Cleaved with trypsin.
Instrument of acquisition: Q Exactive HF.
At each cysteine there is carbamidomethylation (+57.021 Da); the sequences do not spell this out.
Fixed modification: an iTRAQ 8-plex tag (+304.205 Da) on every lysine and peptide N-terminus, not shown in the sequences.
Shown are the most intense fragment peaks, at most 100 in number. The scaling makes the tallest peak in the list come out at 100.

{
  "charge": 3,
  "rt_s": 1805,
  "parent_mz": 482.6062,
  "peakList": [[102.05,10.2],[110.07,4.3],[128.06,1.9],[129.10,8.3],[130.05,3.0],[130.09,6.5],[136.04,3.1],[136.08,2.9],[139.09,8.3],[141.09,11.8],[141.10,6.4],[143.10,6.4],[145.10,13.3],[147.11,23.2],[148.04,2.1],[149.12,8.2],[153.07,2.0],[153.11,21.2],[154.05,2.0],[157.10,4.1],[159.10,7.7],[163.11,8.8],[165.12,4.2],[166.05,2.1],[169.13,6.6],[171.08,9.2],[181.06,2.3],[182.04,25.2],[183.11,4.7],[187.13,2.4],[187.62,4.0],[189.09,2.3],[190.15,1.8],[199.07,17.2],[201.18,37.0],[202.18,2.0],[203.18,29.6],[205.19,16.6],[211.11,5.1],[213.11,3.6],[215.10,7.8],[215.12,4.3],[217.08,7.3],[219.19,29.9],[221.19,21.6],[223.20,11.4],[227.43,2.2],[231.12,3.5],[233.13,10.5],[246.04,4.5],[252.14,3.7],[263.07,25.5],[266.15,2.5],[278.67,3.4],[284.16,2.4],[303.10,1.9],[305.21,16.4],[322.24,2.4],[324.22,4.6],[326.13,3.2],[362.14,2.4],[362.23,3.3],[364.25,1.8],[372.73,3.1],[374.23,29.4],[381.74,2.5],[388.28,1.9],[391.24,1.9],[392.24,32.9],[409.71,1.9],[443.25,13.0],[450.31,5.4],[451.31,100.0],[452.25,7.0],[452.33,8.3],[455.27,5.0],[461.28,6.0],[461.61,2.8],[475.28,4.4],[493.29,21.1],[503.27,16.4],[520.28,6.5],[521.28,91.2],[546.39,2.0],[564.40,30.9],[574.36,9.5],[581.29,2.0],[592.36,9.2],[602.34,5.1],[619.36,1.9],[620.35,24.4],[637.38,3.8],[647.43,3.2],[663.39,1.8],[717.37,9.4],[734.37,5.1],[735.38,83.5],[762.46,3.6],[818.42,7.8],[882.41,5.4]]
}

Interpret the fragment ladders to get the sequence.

In neutral form, the 3+ precursor at m/z 482.6062 has a mass of 1444.797 Da.

b series, N-terminal residue first, counted from a proton (1.007):
b1 392.24: +391.23 = S with the terminal +304.21
b2 521.28: +129.04 = E
b3 620.35: +99.07 = V
b4 735.38: +115.03 = D
b5 882.41: +147.03 = M(+15.99)
Step from the last b ion to MH+ less water: 545.38 = possibly K(+304.21) + L/I

What the steps support is SEVDM[Oxidation][545.38 Da]; they leave the rest open.

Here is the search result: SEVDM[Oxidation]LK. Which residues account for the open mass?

545.38: LK[iTRAQ8plex], 545.384 by calculation
The peptide's calculated mass is 1444.806 Da.

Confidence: 0.99
Peak annotations: 102.05 [Imm-E], 305.21 [cleaved tag], 364.25 [a1], 392.24 [b1], 451.31 [y1], 493.29 [a2], 503.27 [b2-H2O], 521.28 [b2], 546.39 [y2-H2O], 564.40 [y2], 592.36 [a3], 602.34 [b3-H2O], 620.35 [b3], 647.43 [y3-CH4SO], 717.37 [b4-H2O], 735.38 [b4], 762.46 [y4-CH4SO], 818.42 [b5-CH4SO], 882.41 [b5]